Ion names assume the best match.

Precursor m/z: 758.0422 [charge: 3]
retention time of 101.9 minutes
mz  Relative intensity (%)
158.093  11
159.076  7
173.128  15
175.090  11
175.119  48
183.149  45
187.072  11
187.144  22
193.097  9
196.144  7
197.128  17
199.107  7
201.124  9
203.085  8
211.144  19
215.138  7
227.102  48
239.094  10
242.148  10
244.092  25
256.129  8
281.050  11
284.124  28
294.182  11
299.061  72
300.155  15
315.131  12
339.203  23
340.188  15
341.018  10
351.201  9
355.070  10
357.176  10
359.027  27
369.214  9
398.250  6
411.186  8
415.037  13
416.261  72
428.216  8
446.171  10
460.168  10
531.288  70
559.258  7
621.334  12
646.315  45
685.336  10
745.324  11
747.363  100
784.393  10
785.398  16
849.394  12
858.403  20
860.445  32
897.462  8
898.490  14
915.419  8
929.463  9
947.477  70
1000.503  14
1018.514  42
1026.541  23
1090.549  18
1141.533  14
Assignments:
  175.119 y1 +R
  416.261 y3 +QL
  531.288 y4 +D
  646.315 y5 +D
  747.363 y6 +T
  860.445 y7 +L
  947.477 y8 +S
  1018.514 y9 +A
  203.085 b2 +MA
  446.171 b4 +DQ
  559.258 b5 +I
  745.324 b7 +DA
  858.403 b8 +L
  915.419 b9 +G
  158.093 y1-NH3
  398.250 y3-H2O
  929.463 y8-H2O
  1000.503 y9-H2O
  175.090 a2
  159.076 internal-AS
  173.128 internal-SL-CO
  187.072 internal-AD
  187.144 internal-LT-CO
  197.128 internal-LT-H2O
  199.107 internal-PE-CO
  201.124 internal-SL
  215.138 internal-LT
  227.102 internal-PE
  242.148 internal-QI
  244.092 internal-DQ
  284.124 internal-GPE
  300.155 internal-IDA
  315.131 internal-ADQ
  339.203 internal-ALGP
  340.188 internal-PEI
  357.176 internal-DQI
  428.216 internal-ADQI
  460.168 internal-TDDQ
Putative peptide: MADQIDALGPEIASLTDDQLR 0.99
Elemental formula: C95H158N26O36S
Theoretical neutral mass: 2271.1053 Da
Precursor error: -0.2 ppm
Intensity explained: 68%
Cleavages seen: 14 of 20
Source protein: Protein translocase subunit SecA (secA, A0A0B6AHV7)
Observed mass: 2271.105 Da
Order taken from the database: M1-A2, D3-Q4, D6-A7, P10-I12, Q19-L20

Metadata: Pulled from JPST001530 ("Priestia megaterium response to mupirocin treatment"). Organism: Priestia megaterium NBRC 15308 = ATCC 14581. The study examines the expression of two isoleucyl-tRNA synthetase genes (ileS1, constitutive; ileS2, stress-induced and conferring mupirocin resistance) in Priestia megaterium. Cells were grown under control conditions and with mupirocin, and their proteomes were analysed. The sample: strain: NBRC 15308 (ATCC 14581). The sample was digested using trypsin. These spectra were measured on Q Exactive.